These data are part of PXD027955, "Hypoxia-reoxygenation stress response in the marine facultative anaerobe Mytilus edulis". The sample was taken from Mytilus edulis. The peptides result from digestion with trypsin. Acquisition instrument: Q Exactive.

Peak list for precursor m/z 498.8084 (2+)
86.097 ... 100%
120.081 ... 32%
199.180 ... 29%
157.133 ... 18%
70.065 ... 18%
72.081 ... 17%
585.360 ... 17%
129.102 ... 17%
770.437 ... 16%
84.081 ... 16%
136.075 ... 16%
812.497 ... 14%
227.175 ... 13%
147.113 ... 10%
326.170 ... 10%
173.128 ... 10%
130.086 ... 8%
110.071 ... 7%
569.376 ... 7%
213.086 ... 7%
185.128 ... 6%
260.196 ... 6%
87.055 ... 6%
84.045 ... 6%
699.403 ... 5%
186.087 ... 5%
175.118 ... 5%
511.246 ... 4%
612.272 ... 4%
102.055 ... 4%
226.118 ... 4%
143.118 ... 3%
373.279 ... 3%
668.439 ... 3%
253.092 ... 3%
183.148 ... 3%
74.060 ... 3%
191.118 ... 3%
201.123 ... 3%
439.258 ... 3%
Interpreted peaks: {"y1": 147.11, "y2": 260.20, "y3": 373.28, "y5": 585.36, "y6": 699.40, "y7": 770.44, "b2": 227.18, "y1-H2O": 129.10, "y1-NH3": 130.09, "a2": 199.18, "int. LA-CO": 157.13, "int. LA": 185.13, "int. AN": 186.09, "int. PD": 213.09, "int. PDL": 326.17, "int. PDLL": 439.26, "imm P": 70.07, "imm K-NH3": 84.08, "imm L/I": 86.10, "imm N": 87.06}
Best match: LLANPDLLK - 99%
Elemental formula: C46H81N11O13
Precursor mass error: +0.7 ppm
Share of listed intensity explained: 68%
Backbone bonds with an ion: 6 of 8
Protein: FAS1 domain-containing protein (MEDL_61382, A0A8S3V683)
Species: Mytilus edulis
Order taken from the database: P5-D6